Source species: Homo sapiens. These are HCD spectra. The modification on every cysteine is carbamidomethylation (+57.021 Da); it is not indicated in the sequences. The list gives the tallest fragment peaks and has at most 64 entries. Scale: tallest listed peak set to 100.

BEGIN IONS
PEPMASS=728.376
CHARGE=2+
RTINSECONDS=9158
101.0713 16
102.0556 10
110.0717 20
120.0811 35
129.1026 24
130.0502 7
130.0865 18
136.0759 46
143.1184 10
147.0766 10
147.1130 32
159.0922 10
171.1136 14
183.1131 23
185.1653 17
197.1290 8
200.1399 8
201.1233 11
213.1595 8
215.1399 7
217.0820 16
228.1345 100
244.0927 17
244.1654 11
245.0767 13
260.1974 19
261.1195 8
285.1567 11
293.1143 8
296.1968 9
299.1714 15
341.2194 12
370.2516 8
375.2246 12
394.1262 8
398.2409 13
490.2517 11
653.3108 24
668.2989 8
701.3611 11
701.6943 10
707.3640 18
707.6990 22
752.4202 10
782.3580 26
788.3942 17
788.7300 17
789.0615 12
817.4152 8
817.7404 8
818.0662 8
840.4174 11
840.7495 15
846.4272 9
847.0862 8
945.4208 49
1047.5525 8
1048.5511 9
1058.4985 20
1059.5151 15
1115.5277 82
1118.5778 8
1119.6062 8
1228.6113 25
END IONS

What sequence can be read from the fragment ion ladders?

The neutral mass calculated from the precursor m/z 728.376 and charge 2+ is 1454.737 Da.

y series from the C-terminal end, starting value H2O + H+ (19.018):
y1 147.1130: +128.0952 = K
y2 260.1974: +113.0844 = L/I
y3 375.2246: +115.0272 = D
y4 490.2517: +115.0271 = D
y5 653.3108: +163.0591 = Y
y6 782.3580: +129.0472 = E
y7 945.4208: +163.0628 = Y
y8 1058.4985: +113.0777 = L/I
y9 1115.5277: +57.0292 = G
y10 1228.6113: +113.0836 = L/I
What remains between the final y ion and the whole peptide (MH+)? 227.13 = possibly A + R, or L/I + N, or Q + V (order not shown)

The b-ion series, read from the N-terminus, with a start of 1.007 (one proton):
b 228.1345: +227.1272 = possibly A + R, or L/I + N, or Q + V (order not shown)
b 341.2194: +113.0849 = L/I
b 398.2409: +57.0215 = G

These steps get as far as <227.1272>LGLYEYDDLK, leaving the gaps open. L = Leu or Ile.

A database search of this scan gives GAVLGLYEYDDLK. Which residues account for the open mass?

Gap 227.1272 -> GAV (227.127)
The peptide's calculated mass is 1454.729 Da.

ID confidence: 99%
Matched peaks: {"b3": 228.1345, "y9": 1115.5277, "y7": 945.4208, "Y immonium": 136.0759, "y1": 147.1130, "y6": 782.3580, "y10": 1228.6113, "y1-H2O": 129.1026, "y5": 653.3108, "y8": 1058.4985, "y2": 260.1974, "y1-NH3": 130.0865, "internal VL-CO": 185.1653, "a2": 101.0713, "internal AV": 171.1136, "b5": 398.2409, "y3": 375.2246, "b4": 341.2194, "y4": 490.2517, "E immonium": 102.0556, "internal AV-CO": 143.1184, "internal YE": 293.1143, "a3": 200.1399, "internal VL": 213.1595, "internal YDD": 394.1262}